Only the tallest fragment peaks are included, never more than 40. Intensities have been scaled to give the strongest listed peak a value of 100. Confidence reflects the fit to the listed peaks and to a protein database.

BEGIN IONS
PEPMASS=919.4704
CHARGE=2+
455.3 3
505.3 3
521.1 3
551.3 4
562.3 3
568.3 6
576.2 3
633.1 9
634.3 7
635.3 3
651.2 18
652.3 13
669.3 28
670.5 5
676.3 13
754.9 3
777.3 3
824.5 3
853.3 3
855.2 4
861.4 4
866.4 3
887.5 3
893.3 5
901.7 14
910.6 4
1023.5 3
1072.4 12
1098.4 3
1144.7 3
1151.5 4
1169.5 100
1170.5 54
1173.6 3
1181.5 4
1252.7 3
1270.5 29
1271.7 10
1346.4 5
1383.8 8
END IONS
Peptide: DGPNALTPPPTTPEW(kyn)IK
Certainty: unlikely, 35%
Other possibilities: another sequence or form - likely, 65%
Peak annotations: {"y5": 676.3, "y6": 777.3, "y9": 1072.4, "y10": 1169.5, "y11": 1270.5, "y12": 1383.8, "b5": 455.3, "b6": 568.3, "b7": 669.3, "y4-17": 562.3, "y7-17": 861.4, "y10-18": 1151.5, "y11-18": 1252.7, "b6-17": 551.3, "b7-18": 651.2, "precursor-18(2+)": 910.6, "y10 iso1": 1170.5, "y11 iso1": 1271.7}

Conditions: The specimen is from Homo sapiens. Experimental condition: strain: MCF-7; material: cells; extract: immunoprecipitate, in-gel trypsin digest. Proteins were cut into peptides with trypsin. The fragment scans are low resolution (about ±0.5 m/z).